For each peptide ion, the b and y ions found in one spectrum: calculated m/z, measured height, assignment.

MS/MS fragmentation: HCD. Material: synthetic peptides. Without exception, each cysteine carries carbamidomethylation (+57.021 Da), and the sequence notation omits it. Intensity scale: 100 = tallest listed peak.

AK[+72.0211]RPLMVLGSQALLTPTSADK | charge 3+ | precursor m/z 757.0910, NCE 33
{147.1128, 13%} <y1>
{262.1397, 9%} <y2>
{272.1605, 5%} <b2>
{309.6583, 4%} <y6++>
{333.1768, 5%} <y3>
{385.2231, 10%} <b6++>
{420.2089, 17%} <y4>
{428.2616, 13%} <b3>
{434.7573, 21%} <b7++>
{491.2993, 20%} <b8++>
{519.8101, 18%} <b9++>
{521.2566, 5%} <y5>
{563.3260, 13%} <b10++>
{618.3093, 100%} <y6>
{627.3553, 12%} <b11++>
{638.3984, 9%} <b5>
{662.8739, 49%} <b12++>
{719.3570, 68%} <y7>
{719.4160, 4%} <b13++>
{769.4389, 33%} <b6>
{832.4411, 66%} <y8>
{868.5073, 63%} <b7>
{925.5320, 6%} <b17++>
{945.5251, 52%} <y9>
{981.5914, 45%} <b8>
{1016.5623, 40%} <y10>
{1038.6128, 22%} <b9>
{1125.6449, 16%} <b10>
{1144.6208, 6%} <y11>
{1253.7035, 5%} <b11>
{1288.6743, 9%} <y13>
{1324.7406, 12%} <b12>
{1437.8246, 6%} <b13>

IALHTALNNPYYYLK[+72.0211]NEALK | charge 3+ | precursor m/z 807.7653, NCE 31
{147.1128, 100%} <y1>
{185.1284, 3%} <b2>
{260.1969, 15%} <y2>
{331.2340, 16%} <y3>
{387.7214, 5%} <y6++>
{435.2714, 10%} <b4>
{444.2635, 2%} <y7++>
{460.2766, 7%} <y4>
{474.7667, 16%} <b9++>
{523.2931, 25%} <b10++>
{536.3191, 6%} <b5>
{574.3195, 33%} <y5>
{720.4403, 23%} <b7>
{737.3848, 11%} <y11++>
{767.8881, 2%} <b13++>
{774.4356, 39%} <y6>
{824.4301, 3%} <b14++>
{834.4832, 28%} <b8>
{851.4278, 8%} <y13++>
{887.5197, 44%} <y7>
{943.4883, 6%} <y15++>
{948.5261, 82%} <b9>
{1046.0309, 4%} <b17++>
{1050.5830, 52%} <y8>
{1208.6422, 16%} <b11>
{1213.6464, 29%} <y9>
{1371.7056, 1%} <b12>
{1376.7096, 7%} <y10>
{1473.7625, 5%} <y11>
{1534.7689, 3%} <b13>
{1647.8529, 3%} <b14>

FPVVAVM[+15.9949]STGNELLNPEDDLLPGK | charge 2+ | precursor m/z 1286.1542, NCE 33
{147.1128, 15%} <y1>
{204.1343, 17%} <y2>
{245.1284, 18%} <b2>
{301.1870, 100%} <y3>
{344.1969, 17%} <b3>
{414.2711, 13%} <y4>
{443.2653, 12%} <b4>
{514.3024, 16%} <b5>
{613.3708, 12%} <b6>
{642.3821, 5%} <y6>
{983.5044, 25%} <y9>
{1097.5474, 14%} <y10>
{1210.6313, 4%} <y11>
{1248.5929, 7%} <b12>
{1623.8224, 4%} <y15>

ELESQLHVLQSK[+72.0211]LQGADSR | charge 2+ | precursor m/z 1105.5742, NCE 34
{175.1190, 48%} <y1>
{243.1339, 15%} <b2>
{262.1510, 100%} <y2>
{372.1765, 7%} <b3>
{377.1779, 9%} <y3>
{448.2150, 6%} <y4>
{505.2365, 20%} <y5>
{587.2672, 12%} <b5>
{633.2951, 19%} <y6>
{700.3512, 7%} <b6>
{746.3792, 18%} <y7>
{755.9023, 10%} <y13++>
{837.4101, 37%} <b7>
{936.4785, 23%} <b8>
{946.4952, 9%} <y8>
{1033.5272, 26%} <y9>
{1049.5626, 9%} <b9>
{1161.5858, 33%} <y10>
{1177.6212, 9%} <b10>
{1274.6699, 54%} <y11>
{1373.7383, 27%} <y12>
{1510.7972, 22%} <y13>

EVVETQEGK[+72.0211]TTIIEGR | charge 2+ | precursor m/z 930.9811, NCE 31
{175.1190, 14%} <y1>
{229.1183, 100%} <b2>
{232.1404, 52%} <y2>
{328.1867, 23%} <b3>
{361.1830, 54%} <y3>
{457.2293, 19%} <b4>
{474.2671, 60%} <y4>
{558.2770, 8%} <b5>
{587.3511, 19%} <y5>
{652.3463, 4%} <y11++>
{686.3356, 5%} <b6>
{688.3988, 32%} <y6>
{694.3512, 3%} <b12++>
{702.8701, 1%} <y12++>
{789.4465, 46%} <y7>
{815.3781, 10%} <b7>
{816.9256, 1%} <y14++>
{866.4598, 1%} <y15++>
{872.3996, 2%} <b8>
{989.5626, 13%} <y8>
{1046.5841, 69%} <y9>
{1072.5157, 4%} <b9>
{1173.5634, 1%} <b10>
{1175.6266, 51%} <y10>
{1274.6111, 1%} <b11>
{1303.6852, 30%} <y11>
{1404.7329, 35%} <y12>
{1500.7792, 1%} <b13>
{1533.7755, 18%} <y13>
{1632.8439, 1%} <y14>

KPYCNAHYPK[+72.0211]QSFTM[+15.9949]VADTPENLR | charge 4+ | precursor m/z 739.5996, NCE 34
{175.1190, 57%} <y1>
{226.1550, 7%} <b2>
{288.2030, 9%} <y2>
{314.6743, 18%} <y5++>
{402.2459, 14%} <y3>
{531.2885, 10%} <y4>
{628.3413, 99%} <y5>
{729.3890, 64%} <y6>
{730.3430, 7%} <b11++>
{844.4159, 100%} <y7>
{915.4531, 67%} <y8>
{1014.5214, 30%} <y9>
{1213.0511, 9%} <b20++>
{1284.0863, 26%} <y21++>
{1459.6787, 15%} <b11>

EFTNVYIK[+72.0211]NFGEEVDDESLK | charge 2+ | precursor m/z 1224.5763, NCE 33
{147.1128, 18%} <y1>
{260.1969, 12%} <y2>
{277.1183, 33%} <b2>
{347.2289, 34%} <y3>
{378.1660, 13%} <b3>
{476.2715, 44%} <y4>
{492.2089, 28%} <b4>
{591.2985, 47%} <y5>
{691.3095, 8%} <y12++>
{706.3254, 66%} <y6>
{754.3406, 27%} <b6>
{805.3938, 38%} <y7>
{867.4247, 7%} <b7>
{934.4364, 36%} <y8>
{1063.4790, 16%} <y9>
{1067.5408, 4%} <b8>
{1120.5005, 100%} <y10>
{1267.5688, 60%} <y11>
{1381.6118, 82%} <y12>
{1581.7279, 81%} <y13>
{1694.8119, 34%} <y14>
{1857.8541, 37%} <b15>
{1857.8752, 37%} <y15>
{1956.9437, 4%} <y16>